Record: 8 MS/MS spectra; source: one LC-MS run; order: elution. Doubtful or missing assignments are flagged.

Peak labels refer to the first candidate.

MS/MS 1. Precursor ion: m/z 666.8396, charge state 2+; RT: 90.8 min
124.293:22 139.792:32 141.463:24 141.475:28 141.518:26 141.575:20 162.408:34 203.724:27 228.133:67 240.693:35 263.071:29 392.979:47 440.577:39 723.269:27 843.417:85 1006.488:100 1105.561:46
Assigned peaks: y8 843.417, y9 1006.488, y10 1105.561, b2 228.133
Peptide matches: {"INVYYNEATGGK[+4.0251]": "favoured"}

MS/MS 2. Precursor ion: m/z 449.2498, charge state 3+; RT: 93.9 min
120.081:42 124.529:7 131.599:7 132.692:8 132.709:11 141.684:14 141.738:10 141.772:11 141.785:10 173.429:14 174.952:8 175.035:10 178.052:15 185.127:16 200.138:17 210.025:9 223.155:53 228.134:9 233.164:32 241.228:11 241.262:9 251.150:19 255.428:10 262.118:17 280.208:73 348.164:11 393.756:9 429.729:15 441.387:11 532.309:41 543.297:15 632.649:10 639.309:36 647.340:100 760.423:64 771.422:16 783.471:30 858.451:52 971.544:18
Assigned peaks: y2 280.208, y5 639.309, y6 771.422, y7 858.451, y7^2 429.729, y8 971.544, y9^2 543.297, a2 233.164, imm. F 120.081
Peptide matches: {"LFNLSK[+4.0251]EDDVR[+6.0201]": "secure"}
Mods: a SILAC label on K6 and a heavy SILAC label on R11
Bonds covered: 6 of 10
From protein: Small ribosomal subunit protein eS6 (RPS6, P62753)

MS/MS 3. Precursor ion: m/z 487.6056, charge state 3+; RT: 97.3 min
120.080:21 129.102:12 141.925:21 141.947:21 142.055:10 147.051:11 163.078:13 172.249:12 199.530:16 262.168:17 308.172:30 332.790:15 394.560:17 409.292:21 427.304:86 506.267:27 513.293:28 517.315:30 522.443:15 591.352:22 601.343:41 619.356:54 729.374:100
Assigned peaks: y4 513.293, y6 729.374, b3 308.172, b5 506.267, b6 619.356, y2-17 262.168, b6-18 601.343, imm. F 120.080
Peptide matches: {"GIHPTIISESFQK[+4.0251]": "probable"}
Mods: a SILAC label on K13
Bonds covered: 5 of 12
From protein: T-complex protein 1 subunit delta (CCT4, P50991)

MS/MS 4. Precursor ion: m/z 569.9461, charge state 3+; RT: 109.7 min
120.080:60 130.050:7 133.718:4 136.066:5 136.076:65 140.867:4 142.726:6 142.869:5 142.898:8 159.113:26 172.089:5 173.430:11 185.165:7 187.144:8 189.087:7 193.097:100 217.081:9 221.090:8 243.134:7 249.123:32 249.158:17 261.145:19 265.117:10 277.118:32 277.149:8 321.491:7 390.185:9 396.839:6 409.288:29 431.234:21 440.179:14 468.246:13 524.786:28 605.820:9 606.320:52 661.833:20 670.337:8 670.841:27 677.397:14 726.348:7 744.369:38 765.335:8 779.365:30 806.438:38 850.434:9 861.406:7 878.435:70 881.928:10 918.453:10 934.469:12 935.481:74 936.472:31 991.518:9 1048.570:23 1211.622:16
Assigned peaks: y3 431.234, y5 677.397, y6 806.438, y7 935.481, y7^2 468.246, y8 1048.570, y8^2 524.786, y9 1211.622, y9^2 606.320, y10^2 670.841, y11^2 744.369, b2 221.090, y7-17 918.453, y10-18^2 661.833, a2 193.097, int IE 243.134, int FE-28 249.123, int FE 277.118, int YFE 440.179, imm. F 120.080, imm. Y 136.076
Peptide matches: {"GYFEYIEENK[+4.0251]YSR[+6.0201]": "secure"}
Mods: a SILAC label on K10 and a heavy SILAC label on R13
Bonds covered: 8 of 12
From protein: Heterogeneous nuclear ribonucleoprotein U (HNRNPU, Q00839)

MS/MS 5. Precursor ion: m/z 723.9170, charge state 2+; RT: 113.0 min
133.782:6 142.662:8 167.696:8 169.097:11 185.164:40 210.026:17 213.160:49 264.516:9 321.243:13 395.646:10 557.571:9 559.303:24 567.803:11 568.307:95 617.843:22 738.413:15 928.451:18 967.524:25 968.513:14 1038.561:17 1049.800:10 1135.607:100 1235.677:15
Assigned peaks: y3 321.243, y7 738.413, y9 967.524, y10 1038.561, y11 1135.607, y11^2 568.307, y12^2 617.843, b2 213.160, y11-18^2 559.303, a2 185.164, int PA 169.097
Peptide matches: {"LVVPATQC[+57.0215]GSLIGK[+4.0251]": "probable"}
Mods: carbamidomethylation on C8 and a SILAC label on K14
Bonds covered: 6 of 13
From protein: Poly(rC)-binding protein 1 (PCBP1, Q15365)

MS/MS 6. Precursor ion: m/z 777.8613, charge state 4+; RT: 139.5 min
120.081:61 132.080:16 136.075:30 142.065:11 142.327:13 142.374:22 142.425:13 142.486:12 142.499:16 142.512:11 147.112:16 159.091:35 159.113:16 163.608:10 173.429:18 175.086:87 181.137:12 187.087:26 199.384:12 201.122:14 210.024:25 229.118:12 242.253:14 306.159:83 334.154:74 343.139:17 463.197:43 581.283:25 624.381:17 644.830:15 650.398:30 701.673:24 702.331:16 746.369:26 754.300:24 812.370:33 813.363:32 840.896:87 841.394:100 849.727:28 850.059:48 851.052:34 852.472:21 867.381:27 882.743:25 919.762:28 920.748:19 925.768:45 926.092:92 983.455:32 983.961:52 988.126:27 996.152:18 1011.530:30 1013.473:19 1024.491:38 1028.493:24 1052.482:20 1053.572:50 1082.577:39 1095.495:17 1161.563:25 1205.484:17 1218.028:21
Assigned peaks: y1 181.137, y5 650.398, y9 1024.491, y10 1161.563, y10^2 581.283, y15^2 840.896, y18^2 983.455, y19^3 701.673, y23^3 849.727, y24^3 882.743, y25^3 925.768, b2 334.154, b3 463.197, a2 306.159, imm. F 120.081, imm. Y 136.075, imm. W 159.091, y15^2 M+1 841.394, y23^3 M+1 850.059, y18^2 M+1 983.961
Peptide matches: {"FWEVISDEHGIDPTGTYHGDSDLQLDR[+6.0201]": "probable"}
Mods: a heavy SILAC label on R27
Bonds covered: 10 of 26
From protein: Tubulin beta chain (TUBB, P07437)

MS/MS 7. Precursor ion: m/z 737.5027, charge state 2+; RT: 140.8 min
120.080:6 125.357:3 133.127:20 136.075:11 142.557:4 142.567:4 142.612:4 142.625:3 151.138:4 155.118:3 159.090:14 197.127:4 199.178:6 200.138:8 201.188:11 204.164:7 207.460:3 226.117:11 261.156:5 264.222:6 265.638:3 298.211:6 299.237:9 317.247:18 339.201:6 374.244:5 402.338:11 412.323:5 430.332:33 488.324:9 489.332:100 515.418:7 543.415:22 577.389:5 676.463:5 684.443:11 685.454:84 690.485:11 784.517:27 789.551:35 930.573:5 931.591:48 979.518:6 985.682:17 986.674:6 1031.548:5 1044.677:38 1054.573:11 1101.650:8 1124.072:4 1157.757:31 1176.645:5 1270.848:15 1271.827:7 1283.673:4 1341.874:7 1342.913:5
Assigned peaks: y1 151.138, y2 264.222, y4 489.332, y6 685.454, y7 784.517, y8 931.591, y9 1044.677, y10 1157.757, y11 1270.848, y12 1341.874, b2 204.164, b3 317.247, b4 430.332, b5 543.415, b6 690.485, b7 789.551, b9 985.682, y1-18 133.127, b3-18 299.237, b4-18 412.323, a4 402.338, a5 515.418, int VP 197.127, int PQ 226.117, int AII 298.211, int PQL 339.201, int IIF 374.244, imm. F 120.080
Peptide matches: {"K[+4.0251]AIIIFVPVPQLK[+4.0251]": "secure"}
Mods: a SILAC label on K1 and a SILAC label on K13
Bonds covered: 10 of 12
From protein: Small ribosomal subunit protein eS7 (RPS7, P62081)

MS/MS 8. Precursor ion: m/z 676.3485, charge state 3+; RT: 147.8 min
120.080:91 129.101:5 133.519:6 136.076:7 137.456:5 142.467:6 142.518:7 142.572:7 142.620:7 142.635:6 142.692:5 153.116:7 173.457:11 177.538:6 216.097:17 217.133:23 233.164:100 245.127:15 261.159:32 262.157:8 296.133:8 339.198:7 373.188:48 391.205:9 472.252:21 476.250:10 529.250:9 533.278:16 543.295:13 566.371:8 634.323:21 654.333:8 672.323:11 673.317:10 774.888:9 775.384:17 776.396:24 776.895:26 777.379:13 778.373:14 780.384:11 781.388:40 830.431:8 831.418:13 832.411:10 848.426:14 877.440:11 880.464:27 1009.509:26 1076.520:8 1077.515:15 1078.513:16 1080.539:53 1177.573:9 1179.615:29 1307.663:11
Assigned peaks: y3 339.198, y5 533.278, y6 634.323, y7 781.388, y7^2 391.205, y8 880.464, y9 1009.509, y10 1080.539, y11 1179.615, y12 1307.663, y12^2 654.333, y14^2 776.396, b2 261.159, b4 476.250, b7 848.426, b7-18 830.431, b7-17 831.418, a2 233.164, int SQ 216.097, int PF-28 217.133, int PF 245.127, int TGH 296.133, int QPF 373.188, int PFQV 472.252, imm. F 120.080, y14^2 M+1 776.895
Peptide matches: {"FLSQPFQVAEVFTGHMGK[+4.0251]": "secure"}
Mods: a SILAC label on K18
Bonds covered: 11 of 17
From protein: ATP synthase F(1) complex subunit beta, mitochondrial (ATP5F1B, P06576)

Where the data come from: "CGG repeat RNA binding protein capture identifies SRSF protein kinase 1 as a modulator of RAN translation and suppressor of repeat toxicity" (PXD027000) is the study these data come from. Sample species: Homo sapiens. Recorded for this sample: strain: HEK293T; material: cells; extract: FLAG pull-down of PP7-tagged RNA. The digesting enzyme was trypsin. The fragmentation method was HCD, and the measurements were made on Orbitrap Fusion.